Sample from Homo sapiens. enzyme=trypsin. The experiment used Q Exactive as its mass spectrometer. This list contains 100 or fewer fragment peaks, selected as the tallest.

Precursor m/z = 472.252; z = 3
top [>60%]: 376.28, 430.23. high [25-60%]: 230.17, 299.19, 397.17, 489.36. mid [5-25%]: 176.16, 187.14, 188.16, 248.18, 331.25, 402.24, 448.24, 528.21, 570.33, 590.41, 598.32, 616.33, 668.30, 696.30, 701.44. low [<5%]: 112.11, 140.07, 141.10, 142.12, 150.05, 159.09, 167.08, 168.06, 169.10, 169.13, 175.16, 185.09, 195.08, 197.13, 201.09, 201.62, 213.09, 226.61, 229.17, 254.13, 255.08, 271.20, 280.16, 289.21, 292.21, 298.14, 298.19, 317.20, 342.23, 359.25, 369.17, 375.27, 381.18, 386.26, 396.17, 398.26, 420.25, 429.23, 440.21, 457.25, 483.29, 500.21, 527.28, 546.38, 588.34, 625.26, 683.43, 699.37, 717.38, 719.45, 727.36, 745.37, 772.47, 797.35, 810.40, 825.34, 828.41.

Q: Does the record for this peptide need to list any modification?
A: Yes, record a TMT 6/10/11-plex tag on the N-terminus, phosphorylation on S1 and a TMT 6/10/11-plex tag on K8.

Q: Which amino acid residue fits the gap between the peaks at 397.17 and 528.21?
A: Between the peaks lies a gap of 131.04, matching methionine (M), for which the residue mass is 131.04.

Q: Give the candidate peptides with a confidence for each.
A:
#1 (tmt)-S(ph)MPAETIK(tmt)	very high, 99%

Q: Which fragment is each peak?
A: 141.10 int PA-CO, 169.10 int PA, 201.09 int AE, 230.17 tag ion, 298.14 int PAE, 359.25 y1-NH3, 369.17 a1, 376.28 y1, 397.17 b1, 430.23 b2-H3PO4, 489.36 y2, 500.21 a2, 527.28 b3-H3PO4, 528.21 b2, 590.41 y3, 598.32 b4-H3PO4, 625.26 b3, 668.30 a4, 696.30 b4, 701.44 y4-H2O, 719.45 y4, 727.36 b5-H3PO4, 772.47 y5-H2O, 797.35 a5, 825.34 b5, 828.41 b6-H3PO4

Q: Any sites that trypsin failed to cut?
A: No, none.

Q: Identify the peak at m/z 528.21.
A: For m/z 528.21, the assignment is b2: the first 2 residues (SM), charge 1+.